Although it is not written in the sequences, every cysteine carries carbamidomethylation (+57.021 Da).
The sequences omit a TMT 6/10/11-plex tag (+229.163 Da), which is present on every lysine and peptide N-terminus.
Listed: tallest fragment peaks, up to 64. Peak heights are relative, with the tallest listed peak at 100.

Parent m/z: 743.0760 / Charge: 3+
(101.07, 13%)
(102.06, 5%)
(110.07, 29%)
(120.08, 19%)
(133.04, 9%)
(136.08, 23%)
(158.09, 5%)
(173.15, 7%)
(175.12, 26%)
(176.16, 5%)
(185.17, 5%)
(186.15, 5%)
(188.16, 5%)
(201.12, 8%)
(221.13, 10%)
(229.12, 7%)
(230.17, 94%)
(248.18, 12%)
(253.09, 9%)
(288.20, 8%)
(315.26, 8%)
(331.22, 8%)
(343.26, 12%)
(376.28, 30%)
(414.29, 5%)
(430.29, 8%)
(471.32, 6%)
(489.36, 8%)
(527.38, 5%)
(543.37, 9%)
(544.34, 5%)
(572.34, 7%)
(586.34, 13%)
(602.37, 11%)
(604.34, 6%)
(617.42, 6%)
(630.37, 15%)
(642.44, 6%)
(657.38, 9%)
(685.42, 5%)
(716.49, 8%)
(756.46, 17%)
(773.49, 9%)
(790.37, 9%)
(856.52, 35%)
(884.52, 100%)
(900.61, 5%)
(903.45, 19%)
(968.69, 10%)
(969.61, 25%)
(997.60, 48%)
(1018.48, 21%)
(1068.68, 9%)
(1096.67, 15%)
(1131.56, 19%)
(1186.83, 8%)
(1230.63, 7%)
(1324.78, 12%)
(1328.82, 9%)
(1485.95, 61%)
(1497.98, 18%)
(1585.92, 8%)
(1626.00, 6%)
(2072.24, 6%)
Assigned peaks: 884.52 b6 | 230.17 cleaved tag | 997.60 b7 | 856.52 a6 | 175.12 y1 | 969.61 a7 | 1018.48 y8 | 1131.56 y9 | 903.45 y7 | 756.46 b5 | 1096.67 b8 | 101.07 imm(Q) | 1324.78 b10 | 790.37 y6 | 1068.68 a8 | 1230.63 y10 | 572.34 b3 | 102.06 imm(E) | 158.09 y1-NH3 | 685.42 b4 | 544.34 a3
Best match: RGELAQLVIDLNNQMQR (prob. 0.99)
Precursor mass error: -2.0 ppm
Explained intensity: 51%
Backbone bonds with an ion: 10 of 16
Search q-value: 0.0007
From protein: Autophagy-related protein 16-1 (ATG16L1, Q676U5)
Location: 103-119
Organism: Homo sapiens

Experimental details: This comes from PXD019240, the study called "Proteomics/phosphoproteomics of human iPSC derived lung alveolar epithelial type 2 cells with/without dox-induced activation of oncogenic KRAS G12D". Organism(s): Homo sapiens. Conditions of this sample: strain: iPSC line with NKX2-1 GFP and SFTPC tdTomato reporters; material: iPSC-derived alveolar epithelial type 2 cells; genotype: doxycycline-inducible KRAS G12D in AAVS1; extract: whole proteome; tmt mix: doxycycline vs vehicle. The sample was digested using trypsin. The instrument in this experiment was Q Exactive HF-X. Charge deconvolution was applied to those fragments whose charge was readable.